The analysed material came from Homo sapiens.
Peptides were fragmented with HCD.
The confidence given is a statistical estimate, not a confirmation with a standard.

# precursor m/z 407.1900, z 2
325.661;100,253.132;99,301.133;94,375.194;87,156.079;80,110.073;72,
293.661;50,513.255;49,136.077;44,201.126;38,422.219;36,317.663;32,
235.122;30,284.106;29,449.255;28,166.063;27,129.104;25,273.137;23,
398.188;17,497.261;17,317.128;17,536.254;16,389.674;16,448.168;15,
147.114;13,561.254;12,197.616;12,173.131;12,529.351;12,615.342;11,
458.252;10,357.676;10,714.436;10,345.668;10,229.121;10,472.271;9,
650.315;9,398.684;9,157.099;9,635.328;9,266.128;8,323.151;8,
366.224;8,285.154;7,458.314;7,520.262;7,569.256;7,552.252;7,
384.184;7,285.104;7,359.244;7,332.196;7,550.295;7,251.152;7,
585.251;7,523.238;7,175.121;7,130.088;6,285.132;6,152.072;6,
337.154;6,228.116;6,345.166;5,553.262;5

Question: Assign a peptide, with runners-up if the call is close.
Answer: YHM[Oxidation]LPH 98%

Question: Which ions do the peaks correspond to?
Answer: 156.079 (y_1), 253.132 (y_2), 513.255 (y_4), 650.315 (y_5), 325.661 (y_5++), 301.133 (b_2), 448.168 (b_3), 561.254 (b_4), 235.122 (y_2-H2O), 449.255 (y_4-CH4SO), 293.661 (y_5-CH4SO++), 273.137 (a_2), 375.194 (p-CH4SO++), 398.188 (p-H2O++), 398.684 (p-NH3++), 285.104 (internal HM[Oxidation]), 110.073 (imm. H), 136.077 (imm. Y)

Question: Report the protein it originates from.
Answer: Kelch-like protein 29 (KLHL29, Q96CT2), residues 559 to 564.

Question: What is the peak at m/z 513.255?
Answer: You are looking at y_4 at m/z 513.255, which corresponds to the last 4 residues (MLPH), charge 1+.

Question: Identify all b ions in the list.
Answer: b2, b3 and b4.

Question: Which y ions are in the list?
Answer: y1, y2, y4 and y5.